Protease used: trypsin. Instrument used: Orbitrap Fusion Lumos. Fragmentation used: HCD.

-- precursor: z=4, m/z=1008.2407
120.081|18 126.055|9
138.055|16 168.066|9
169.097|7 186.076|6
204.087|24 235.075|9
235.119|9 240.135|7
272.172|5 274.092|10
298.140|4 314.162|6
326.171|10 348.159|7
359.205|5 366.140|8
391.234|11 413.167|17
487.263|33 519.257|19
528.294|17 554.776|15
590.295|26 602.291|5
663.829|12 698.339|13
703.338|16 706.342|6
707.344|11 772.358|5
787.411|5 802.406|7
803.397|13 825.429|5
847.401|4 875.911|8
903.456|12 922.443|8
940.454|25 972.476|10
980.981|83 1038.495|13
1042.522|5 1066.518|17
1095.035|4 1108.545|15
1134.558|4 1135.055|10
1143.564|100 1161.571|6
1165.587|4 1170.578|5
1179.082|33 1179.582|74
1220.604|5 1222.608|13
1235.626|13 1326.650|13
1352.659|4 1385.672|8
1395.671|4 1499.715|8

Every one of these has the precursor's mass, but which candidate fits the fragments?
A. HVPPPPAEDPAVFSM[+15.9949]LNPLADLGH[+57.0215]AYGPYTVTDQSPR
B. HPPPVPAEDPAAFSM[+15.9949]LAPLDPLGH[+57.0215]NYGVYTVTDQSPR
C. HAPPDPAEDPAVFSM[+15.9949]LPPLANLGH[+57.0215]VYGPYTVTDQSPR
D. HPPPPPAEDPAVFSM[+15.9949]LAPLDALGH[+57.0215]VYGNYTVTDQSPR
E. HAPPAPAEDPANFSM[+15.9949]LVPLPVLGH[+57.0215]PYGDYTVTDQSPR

B, peptide HPPPVPAEDPAAFSM[+15.9949]LAPLDPLGH[+57.0215]NYGVYTVTDQSPR. Match counts for b and y ions: 16 for A, 33 for B, 11 for C, 15 for D and 10 for E.

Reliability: 0.90
Fragment assignments:
* 120.08 = immonium F
* 169.10 = int(PA)
* 235.08 = int(SM[+15.9949])
* 235.12 = b2
* 240.14 = int(PAA)
* 272.17 = y2
* 298.14 = int(PAE)
* 314.16 = b3-H2O
* 326.17 = int(PLD)
* 348.16 = int(SM[+15.9949]L)
* 359.21 = y3
* 391.23 = int(PPPV)
* 413.17 = int(PAED)
* 487.26 = y4
* 519.26 = b10++
* 528.29 = b5
* 554.78 = b11++
* 590.30 = b12++
* 602.29 = y5
* 663.83 = b13++
* 698.34 = b14-H2O++
* 703.34 = y6
* 707.34 = b14++
* 802.41 = y7
* 825.43 = b8
* 847.40 = y14++
* 875.91 = y15++
* 903.46 = y8
* 922.44 = b9-H2O
* 940.45 = b9
* 972.48 = y17-NH3++
* 980.98 = y17++
* 1038.50 = y18++
* 1066.52 = y9
* 1095.04 = y19++
* 1108.55 = b11
* 1134.56 = y20-H2O++
* 1135.06 = y20-NH3++
* 1143.56 = y20++
* 1161.57 = b12-H2O
* 1165.59 = y10
* 1170.58 = y21-NH3++
* 1179.08 = y21++
* 1179.58 = b12
* 1222.61 = y11
* 1235.63 = y22++
* 1326.65 = b13
* 1352.66 = y24++
* 1385.67 = y12
* 1395.67 = b14-H2O
* 1499.72 = y13